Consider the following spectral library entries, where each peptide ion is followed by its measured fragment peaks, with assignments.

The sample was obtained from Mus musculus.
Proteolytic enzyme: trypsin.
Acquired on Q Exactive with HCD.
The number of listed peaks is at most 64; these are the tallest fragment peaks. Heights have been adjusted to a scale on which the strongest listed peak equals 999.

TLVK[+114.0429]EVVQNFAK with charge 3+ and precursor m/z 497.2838
110.07 16
120.08 86 imm(F)
129.10 85 y1-H2O
130.09 39 y1-NH3
141.10 24
142.12 25
143.12 50
147.11 65 y1
169.13 15
171.15 17
185.16 21
187.14 999 a2
214.12 16
215.14 292 b2
218.15 88 y2
228.13 27 internal-VQ
234.12 18 internal-NF-CO
243.11 23 internal-QN
243.14 26
253.13 24
262.12 20 internal-NF
271.14 161
314.21 22 b3
333.16 17 internal-NFA
342.18 16 internal-VQN
342.21 54 internal-VK[+114.0429]
343.16 15
354.17 23
365.22 57 y3
370.22 17
372.19 55 internal-K[+114.0429]E
373.15 25
378.74 17
390.18 24 internal-QNF
400.18 22
443.26 32
453.24 17 internal-VK[+114.0429]E-H2O
462.24 20 y4-NH3
471.26 118 internal-VK[+114.0429]E
479.26 111 y4
499.25 18
525.31 18
531.80 20
542.33 33
560.31 33
570.33 61 internal-VK[+114.0429]EV
570.81 15
571.32 28
580.31 16 y9-NH3(2+)
588.82 110 y9(2+)
589.31 76
590.29 120 y5-NH3
607.32 190 y5
638.36 102 y10(2+)
667.38 15 b5-H2O
669.39 18
685.39 32 b5
689.36 17 y6-NH3
706.39 220 y6
784.45 43 b6
805.46 121 y7
916.49 21 y8-H2O
917.48 17 y8-NH3
934.50 190 y8
Estimated probability: 0.99

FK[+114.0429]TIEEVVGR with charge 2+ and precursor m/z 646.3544
110.07 58
120.08 183 imm(F)
129.10 101
130.07 17
136.08 65
141.10 23
175.12 93 y1
214.12 35
226.12 23
232.14 123 y2
243.14 61
253.13 79
271.14 366
276.17 36
301.13 23
331.21 80 y3
333.19 34
358.16 19 internal-EEV
390.21 174 b2
430.28 84 y4
491.26 110 b3
559.32 97 y5
570.98 21
572.82 125 y9(2+)
589.33 21
637.35 77 parent-H2O(2+)
683.38 21
688.36 209 y6
731.70 33
776.41 35
801.45 263 y7
802.44 32
884.47 82 y8-H2O
902.49 999 y8
924.42 21
1144.61 23
Estimated probability: 0.99

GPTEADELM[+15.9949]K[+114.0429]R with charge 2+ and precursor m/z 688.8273
121.39 206
127.09 868 a2
129.10 228
155.08 412 b2
175.12 369 y1
238.12 339 b3-H2O
256.13 288 b3
367.16 420 b4-H2O
657.33 312
806.41 399 y5
857.44 254 y6-CH4SO
921.44 999 y6
928.48 299 y7-CH4SO
992.47 751 y7
1057.51 270
1121.52 257 y8
1158.57 290 y9-CH4SO
1222.56 273 y9
Estimated probability: 0.99

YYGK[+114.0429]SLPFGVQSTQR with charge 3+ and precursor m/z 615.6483
129.10 157 internal-GV-CO
136.08 999 imm(Y)
157.10 30 internal-GV
159.09 23
166.09 35
171.11 23
173.13 38 internal-SL-CO
175.12 171 y1
201.12 31 internal-SL
217.13 210 internal-PF-CO
226.12 22
243.14 24
245.13 108 internal-PF
271.14 26
286.15 63 y2-NH3
299.14 496 a2
300.17 24 internal-GK[+114.0429]
301.16 140 y5-H2O(2+)
302.15 81 internal-PFG
303.18 33 y2
315.16 26 internal-VQS
319.17 29
327.13 109 b2
367.20 29
373.22 36
387.20 59 y3-NH3
401.22 24
404.23 97 y3
463.23 30 internal-YGK[+114.0429]
472.29 38
482.27 32
491.26 569 y4
500.28 90 internal-GK[+114.0429]SL
501.27 25
501.75 27 y9-NH3(2+)
510.27 270 y9(2+)
519.27 61
529.28 27 internal-PFGVQ
531.28 27
541.28 26
550.28 24
598.30 79 a4
601.31 96 y5-H2O
602.29 151 y5-NH3
619.32 807 y5
626.29 29 b4
663.34 91
718.38 196 y6
731.80 25
757.40 22 y7-H2O
758.38 83 y7-NH3
759.90 25 y13(2+)
775.40 748 y7
801.42 28
808.41 22
826.41 185 b6
922.47 373 y8
1002.50 31 y9-NH3
1019.52 600 y9
1109.54 24 b9-H2O
1127.55 80 b9
1219.65 86 y11
1220.64 28
1739.50 23
Estimated probability: 0.99